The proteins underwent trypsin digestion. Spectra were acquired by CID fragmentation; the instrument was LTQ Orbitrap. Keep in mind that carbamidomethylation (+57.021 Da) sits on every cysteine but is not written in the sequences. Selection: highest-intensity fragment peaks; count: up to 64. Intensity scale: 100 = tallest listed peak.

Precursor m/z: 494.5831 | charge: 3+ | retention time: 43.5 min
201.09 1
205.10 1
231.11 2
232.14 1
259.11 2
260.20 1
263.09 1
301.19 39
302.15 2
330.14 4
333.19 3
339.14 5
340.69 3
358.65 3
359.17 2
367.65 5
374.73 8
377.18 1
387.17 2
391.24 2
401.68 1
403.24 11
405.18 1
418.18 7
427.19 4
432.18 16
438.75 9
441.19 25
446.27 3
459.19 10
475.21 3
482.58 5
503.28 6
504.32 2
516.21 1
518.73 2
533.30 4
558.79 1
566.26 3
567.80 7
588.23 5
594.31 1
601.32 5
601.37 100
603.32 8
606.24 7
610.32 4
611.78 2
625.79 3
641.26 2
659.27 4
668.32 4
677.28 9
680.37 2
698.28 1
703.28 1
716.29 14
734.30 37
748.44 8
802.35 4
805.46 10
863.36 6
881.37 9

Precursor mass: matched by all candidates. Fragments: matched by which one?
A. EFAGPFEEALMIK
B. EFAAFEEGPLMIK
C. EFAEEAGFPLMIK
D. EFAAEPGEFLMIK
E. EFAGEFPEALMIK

(C)

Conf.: very strong
Annotated peaks:
internal AE: 201.09
internal GF: 205.10
b2-H2O: 259.11
y2: 260.20
y5++: 301.19
internal GFP: 302.15
b3-H2O: 330.14
y6++: 374.73
y3: 391.24
y7++: 403.24
internal EAGF: 405.18
y8++: 438.75
b4-H2O: 459.19
y9++: 503.28
y4: 504.32
y10-H2O++: 558.79
y10++: 567.80
b5-H2O: 588.23
y11-H2O++: 594.31
y5: 601.37
y11++: 603.32
b5: 606.24
b6-H2O: 659.27
b6: 677.28
b7-H2O: 716.29
b7: 734.30
y6: 748.44
y7: 805.46
b8-H2O: 863.36
b8: 881.37